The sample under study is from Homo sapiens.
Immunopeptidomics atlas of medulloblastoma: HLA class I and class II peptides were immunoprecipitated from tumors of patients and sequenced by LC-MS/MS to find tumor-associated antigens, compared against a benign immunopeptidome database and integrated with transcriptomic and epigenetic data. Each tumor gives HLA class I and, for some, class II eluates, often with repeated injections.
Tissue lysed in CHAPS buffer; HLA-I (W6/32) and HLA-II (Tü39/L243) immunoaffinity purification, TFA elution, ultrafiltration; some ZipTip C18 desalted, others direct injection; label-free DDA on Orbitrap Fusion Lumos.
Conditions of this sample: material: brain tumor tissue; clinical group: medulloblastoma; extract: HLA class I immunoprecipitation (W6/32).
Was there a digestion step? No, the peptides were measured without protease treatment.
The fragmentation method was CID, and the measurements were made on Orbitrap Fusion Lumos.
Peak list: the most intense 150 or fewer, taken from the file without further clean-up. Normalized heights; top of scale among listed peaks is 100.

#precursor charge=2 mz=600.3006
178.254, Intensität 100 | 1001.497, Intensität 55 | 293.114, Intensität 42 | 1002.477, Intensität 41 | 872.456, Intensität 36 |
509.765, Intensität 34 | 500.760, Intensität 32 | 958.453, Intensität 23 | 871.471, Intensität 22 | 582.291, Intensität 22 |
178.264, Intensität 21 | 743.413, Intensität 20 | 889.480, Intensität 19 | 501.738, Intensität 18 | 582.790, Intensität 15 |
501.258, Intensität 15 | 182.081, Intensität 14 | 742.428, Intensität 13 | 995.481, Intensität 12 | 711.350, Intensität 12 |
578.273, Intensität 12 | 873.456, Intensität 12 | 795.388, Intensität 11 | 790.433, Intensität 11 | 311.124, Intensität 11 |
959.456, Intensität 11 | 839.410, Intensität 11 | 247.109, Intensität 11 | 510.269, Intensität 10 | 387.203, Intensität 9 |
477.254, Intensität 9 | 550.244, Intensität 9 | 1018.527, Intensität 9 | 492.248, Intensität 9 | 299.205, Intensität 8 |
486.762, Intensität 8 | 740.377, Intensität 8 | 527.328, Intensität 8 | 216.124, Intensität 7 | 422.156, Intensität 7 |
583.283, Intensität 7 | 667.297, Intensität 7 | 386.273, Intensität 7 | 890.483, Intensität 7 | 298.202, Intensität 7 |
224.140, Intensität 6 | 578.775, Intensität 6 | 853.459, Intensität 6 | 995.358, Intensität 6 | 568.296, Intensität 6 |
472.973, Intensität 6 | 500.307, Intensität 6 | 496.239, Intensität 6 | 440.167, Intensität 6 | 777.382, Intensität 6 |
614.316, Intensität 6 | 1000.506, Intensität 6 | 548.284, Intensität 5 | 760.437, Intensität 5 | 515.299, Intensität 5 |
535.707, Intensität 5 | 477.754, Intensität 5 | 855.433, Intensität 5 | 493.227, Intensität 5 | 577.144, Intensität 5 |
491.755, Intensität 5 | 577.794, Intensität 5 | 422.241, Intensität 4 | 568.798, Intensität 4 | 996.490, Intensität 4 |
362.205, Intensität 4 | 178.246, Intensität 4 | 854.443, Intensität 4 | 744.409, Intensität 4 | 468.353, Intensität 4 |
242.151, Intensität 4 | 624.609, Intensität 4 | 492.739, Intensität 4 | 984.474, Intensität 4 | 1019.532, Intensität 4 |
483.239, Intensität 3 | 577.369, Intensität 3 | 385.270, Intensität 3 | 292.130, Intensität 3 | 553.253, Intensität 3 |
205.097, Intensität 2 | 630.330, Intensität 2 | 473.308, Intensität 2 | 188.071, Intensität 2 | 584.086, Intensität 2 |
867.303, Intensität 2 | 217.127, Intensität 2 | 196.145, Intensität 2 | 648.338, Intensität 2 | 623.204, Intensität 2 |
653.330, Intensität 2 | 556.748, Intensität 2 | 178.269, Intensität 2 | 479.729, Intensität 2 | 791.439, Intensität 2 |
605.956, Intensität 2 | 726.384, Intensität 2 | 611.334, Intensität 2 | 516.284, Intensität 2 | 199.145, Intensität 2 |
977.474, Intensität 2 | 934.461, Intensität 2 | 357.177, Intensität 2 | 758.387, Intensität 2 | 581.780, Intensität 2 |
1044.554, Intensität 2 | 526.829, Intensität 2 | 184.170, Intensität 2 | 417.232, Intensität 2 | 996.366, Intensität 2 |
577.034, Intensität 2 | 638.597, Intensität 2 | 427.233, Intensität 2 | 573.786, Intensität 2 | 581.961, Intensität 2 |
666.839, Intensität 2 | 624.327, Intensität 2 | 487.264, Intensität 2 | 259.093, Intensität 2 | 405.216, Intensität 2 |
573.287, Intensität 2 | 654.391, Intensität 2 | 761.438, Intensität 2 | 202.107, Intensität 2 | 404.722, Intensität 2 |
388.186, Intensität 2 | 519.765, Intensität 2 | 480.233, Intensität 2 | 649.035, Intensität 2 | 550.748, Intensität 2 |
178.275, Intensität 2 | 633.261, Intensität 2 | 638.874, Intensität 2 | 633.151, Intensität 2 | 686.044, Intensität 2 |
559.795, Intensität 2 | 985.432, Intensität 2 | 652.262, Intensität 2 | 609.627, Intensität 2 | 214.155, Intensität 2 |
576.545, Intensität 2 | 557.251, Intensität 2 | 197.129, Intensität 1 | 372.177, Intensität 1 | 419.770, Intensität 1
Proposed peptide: QLYKNLEEY - 0.99
Mods: none
Mass error: -0.3 ppm
Share of listed intensity explained: 44%
Organism: Homo sapiens
Order not fixed by the main ion series: Q1-L2
Ion assignments: b8-NH3 1001.497, y2-H2O 293.114, b7-NH3 872.456, b8²⁺ 509.765, b8-H2O²⁺ 500.760, y7 958.453, b7-H2O 871.471, b6-NH3 743.413, b7 889.480, b8-H2O²⁺ iso1 501.258, y1 182.081, b6-H2O 742.428, b7-NH3 iso1 873.456, y6 795.388, y2 311.124, y7 iso1 959.456, b8²⁺ iso1 510.269, b3-H2O 387.203, b8 1018.527, y3-H2O 422.156, y5 667.297, b7 iso1 890.483, b2-H2O 224.140, y3 440.167, y6-H2O 777.382, b8-H2O 1000.506, b6 760.437, b4-H2O 515.299, b2 242.151, b8 iso1 1019.532, y4 553.253, b5-NH3 630.330, y7²⁺ 479.729, b4-NH3 516.284, internal-NLE 357.177, internal-EE 259.093, b3 405.216, b6 iso1 761.438, b3-NH3 388.186, y7²⁺ iso1 480.233, a2 214.155, internal-LEE 372.177